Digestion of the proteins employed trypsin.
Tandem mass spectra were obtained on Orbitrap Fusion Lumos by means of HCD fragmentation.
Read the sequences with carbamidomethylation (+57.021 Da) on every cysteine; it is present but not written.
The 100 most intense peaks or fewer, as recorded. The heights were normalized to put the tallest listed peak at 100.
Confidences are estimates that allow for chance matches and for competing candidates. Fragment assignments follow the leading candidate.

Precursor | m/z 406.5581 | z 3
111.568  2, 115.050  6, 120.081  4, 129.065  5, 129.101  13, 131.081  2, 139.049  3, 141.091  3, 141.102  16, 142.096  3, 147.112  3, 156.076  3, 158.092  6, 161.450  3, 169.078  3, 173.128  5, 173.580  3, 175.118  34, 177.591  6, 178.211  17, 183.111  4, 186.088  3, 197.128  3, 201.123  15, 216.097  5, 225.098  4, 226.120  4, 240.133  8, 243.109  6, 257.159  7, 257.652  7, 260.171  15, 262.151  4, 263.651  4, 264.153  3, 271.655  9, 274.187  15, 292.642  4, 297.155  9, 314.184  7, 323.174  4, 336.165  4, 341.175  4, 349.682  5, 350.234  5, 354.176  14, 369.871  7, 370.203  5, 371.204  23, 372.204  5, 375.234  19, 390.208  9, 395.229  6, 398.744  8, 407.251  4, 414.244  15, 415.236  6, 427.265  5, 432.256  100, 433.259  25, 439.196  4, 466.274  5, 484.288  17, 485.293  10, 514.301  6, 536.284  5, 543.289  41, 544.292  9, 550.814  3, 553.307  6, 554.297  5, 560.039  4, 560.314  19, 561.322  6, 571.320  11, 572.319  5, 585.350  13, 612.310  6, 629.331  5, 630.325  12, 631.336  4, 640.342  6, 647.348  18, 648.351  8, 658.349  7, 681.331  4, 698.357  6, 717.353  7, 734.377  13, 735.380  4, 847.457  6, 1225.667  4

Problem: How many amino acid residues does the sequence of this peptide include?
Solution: 10 residues long.

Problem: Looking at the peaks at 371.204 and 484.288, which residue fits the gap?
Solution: With a residue mass of 113.084, leucine or isoleucine (L/I) matches the gap of 113.084.

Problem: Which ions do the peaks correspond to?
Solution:
| m/z | ion |
|---|---|
| 175.118 | y1 |
| 274.187 | y2 |
| 375.234 | y3 |
| 432.256 | y4 |
| 560.314 | y5 |
| 647.348 | y6 |
| 734.377 | y7 |
| 847.457 | y8 |
| 371.204 | b2 |
| 484.288 | b3 |
| 571.320 | b4 |
| 658.349 | b5 |
| 158.092 | y1-NH3 |
| 257.159 | y2-NH3 |
| 414.244 | y4-H2O |
| 543.289 | y5-NH3 |
| 271.655 | y5-H2O++ |
| 629.331 | y6-H2O |
| 630.325 | y6-NH3 |
| 717.353 | y7-NH3 |
| 354.176 | b2-NH3 |
| 177.591 | b2-NH3++ |
| 466.274 | b3-H2O |
| 553.307 | b4-H2O |
| 554.297 | b4-NH3 |
| 640.342 | b5-H2O |
| 173.128 | int. LS-CO |
| 183.111 | int. LS-H2O |
| 186.088 | int. QG |
| 201.123 | int. LS |
| 216.097 | int. SQ |
| 372.204 | b2 iso1 |
| 433.259 | y4 iso1 |
| 485.293 | b3 iso1 |
| 544.292 | y5-NH3 iso1 |
| 561.322 | y5 iso1 |
| 572.319 | b4 iso1 |
| 648.351 | y6 iso1 |
| 735.380 | y7 iso1 |

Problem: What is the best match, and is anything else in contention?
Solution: K[+114.0429]QLSSQGTVR
Confidence: firm, 99%
Alternative assignments: n/a

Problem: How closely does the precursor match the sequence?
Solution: theoretical_mz=406.5581; error=+0.1 ppm.

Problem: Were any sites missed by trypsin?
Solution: None were missed.